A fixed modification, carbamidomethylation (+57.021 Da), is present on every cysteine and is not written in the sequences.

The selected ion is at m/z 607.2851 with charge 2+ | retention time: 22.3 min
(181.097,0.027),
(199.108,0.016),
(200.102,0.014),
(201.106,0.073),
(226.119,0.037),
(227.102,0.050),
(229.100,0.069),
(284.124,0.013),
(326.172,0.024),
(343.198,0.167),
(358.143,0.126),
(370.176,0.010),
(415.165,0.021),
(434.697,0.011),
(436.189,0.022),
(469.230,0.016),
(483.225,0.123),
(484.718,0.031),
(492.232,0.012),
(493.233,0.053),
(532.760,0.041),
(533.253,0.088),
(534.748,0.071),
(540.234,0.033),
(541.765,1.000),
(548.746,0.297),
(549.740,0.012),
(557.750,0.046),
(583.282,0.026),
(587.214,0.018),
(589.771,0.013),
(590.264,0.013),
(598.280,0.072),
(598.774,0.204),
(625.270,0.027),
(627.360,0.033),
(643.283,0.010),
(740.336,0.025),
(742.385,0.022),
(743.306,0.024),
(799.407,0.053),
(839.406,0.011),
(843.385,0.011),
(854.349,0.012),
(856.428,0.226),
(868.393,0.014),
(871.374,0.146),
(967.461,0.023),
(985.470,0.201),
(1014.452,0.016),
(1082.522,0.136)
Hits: {"MPEGGDRQPQV": "99%"}
Elemental formula: C49H80N16O18S; Intensity explained: 85%; Neutral mass: 1212.556 Da; Residues whose order the peaks leave open: R7-Q8
Matched peaks: 199.108 PE-CO internal, 201.106 a2, 226.119 QP internal, 227.102 PE internal, 229.100 b2, 284.124 PEG internal, 326.172 y3-NH3, 343.198 y3, 358.143 b3, 415.165 b4, 436.189 b8^2, 484.718 b9^2, 532.760 y10-H2O^2, 533.253 y10-NH3^2, 540.234 b10-NH3^2, 541.765 y10^2, 548.746 b10^2, 587.214 b6, 598.280 prec-H2O^2, 598.774 prec-NH3^2, 627.360 y5, 742.385 y6, 799.407 y7, 839.406 y8-NH3, 854.349 b8-NH3, 856.428 y8, 871.374 b8, 967.461 y9-H2O, 985.470 y9, 1082.522 y10

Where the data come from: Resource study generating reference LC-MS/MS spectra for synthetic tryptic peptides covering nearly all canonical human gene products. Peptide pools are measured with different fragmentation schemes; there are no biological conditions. Sample conditions: run type: standard. Fragmentation used: HCD. No biological sample was used; the peptides were synthesised.